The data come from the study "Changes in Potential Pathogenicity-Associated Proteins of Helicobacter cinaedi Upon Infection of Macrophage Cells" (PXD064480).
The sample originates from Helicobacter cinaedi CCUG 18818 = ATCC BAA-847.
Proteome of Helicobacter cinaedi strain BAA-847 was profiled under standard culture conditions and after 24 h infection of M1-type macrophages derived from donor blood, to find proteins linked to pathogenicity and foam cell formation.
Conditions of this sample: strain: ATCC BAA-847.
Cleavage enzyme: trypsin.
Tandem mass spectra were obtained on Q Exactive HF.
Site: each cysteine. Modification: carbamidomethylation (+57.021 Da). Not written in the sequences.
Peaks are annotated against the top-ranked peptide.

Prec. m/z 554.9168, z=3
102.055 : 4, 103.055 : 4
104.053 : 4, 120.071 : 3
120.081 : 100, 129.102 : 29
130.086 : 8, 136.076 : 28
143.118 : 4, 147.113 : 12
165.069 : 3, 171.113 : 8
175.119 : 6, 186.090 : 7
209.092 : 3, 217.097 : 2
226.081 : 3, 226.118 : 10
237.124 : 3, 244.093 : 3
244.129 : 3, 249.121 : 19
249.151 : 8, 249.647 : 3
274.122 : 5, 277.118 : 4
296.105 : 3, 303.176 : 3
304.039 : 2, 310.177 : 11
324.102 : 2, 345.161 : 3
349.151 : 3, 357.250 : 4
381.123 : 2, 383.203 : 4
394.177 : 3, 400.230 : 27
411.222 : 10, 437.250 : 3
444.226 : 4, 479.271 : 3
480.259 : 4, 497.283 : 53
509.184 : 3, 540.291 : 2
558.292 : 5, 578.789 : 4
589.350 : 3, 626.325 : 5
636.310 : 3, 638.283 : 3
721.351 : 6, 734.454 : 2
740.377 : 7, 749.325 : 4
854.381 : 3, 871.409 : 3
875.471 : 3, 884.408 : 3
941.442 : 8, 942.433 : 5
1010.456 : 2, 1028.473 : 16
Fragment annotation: 120.081 is imm. F, 129.102 is y1-H2O, 136.076 is imm. Y, 249.121 is a2, 1028.473 is y8, 147.113 is y1, 310.177 is y2, 411.222 is y3, 130.086 is y1-NH3, 941.442 is y7, 721.351 is y5, 558.292 is y4, 277.118 is b2, 749.325 is y12-H2O(2+), 102.055 is imm. E, 578.789 is y9(2+), 244.129 is internal-DK, 1010.456 is y8-H2O
Possible sequences: {"FEDDKSGYYFTYK": "secure"}
Precursor mass error: +2.2 ppm | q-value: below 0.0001 | Neutral mass: 1661.729 Da | Residues whose order the peaks leave open: F1-E2, G7-Y8
Probable co-eluting peptide: VALCYGQMNEPPGAR/3 at m/z 554.93, with 171.113 is b2, 175.119 is y1, 303.176 is y3, 400.230 is y4, 444.226 is b4, 497.283 is y5, 626.325 is y6, 871.409 is y8